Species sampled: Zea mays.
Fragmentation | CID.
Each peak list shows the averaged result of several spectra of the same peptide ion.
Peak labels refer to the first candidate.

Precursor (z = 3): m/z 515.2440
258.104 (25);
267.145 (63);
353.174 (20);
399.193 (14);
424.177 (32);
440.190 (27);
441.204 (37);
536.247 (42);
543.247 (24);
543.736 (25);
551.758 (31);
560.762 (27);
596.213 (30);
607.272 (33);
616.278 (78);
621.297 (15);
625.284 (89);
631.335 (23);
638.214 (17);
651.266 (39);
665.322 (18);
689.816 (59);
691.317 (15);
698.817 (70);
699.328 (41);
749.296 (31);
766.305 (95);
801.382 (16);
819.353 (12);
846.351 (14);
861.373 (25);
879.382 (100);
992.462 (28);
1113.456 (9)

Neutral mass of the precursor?
The neutral mass is 1542.710 Da, from (m/z − 1.00728) × 3.

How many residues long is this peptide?
12 residues in total.

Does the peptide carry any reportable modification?
No, none.

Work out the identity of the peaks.
399.193 y3+ +DHK | 536.247 y4+ +H | 651.266 y5+ +D | 766.305 y6+ +D | 879.382 y7+ +L | 440.190 y7++ | 992.462 y8+ +I | 560.762 y9++ +Q | 625.284 y10++ +E | 698.817 y11++ +F | 424.177 b3+ +FFE | 665.322 b5+ +QI | 861.373 y7-H2O+ | 551.758 y9-H2O++ | 616.278 y10-H2O++ | 689.816 y11-H2O++ | 267.145 a2+ | 258.104 int EQ | 699.328 y11++ isotope

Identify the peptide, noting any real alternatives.
FFEQILDDHDHK (high, 99%)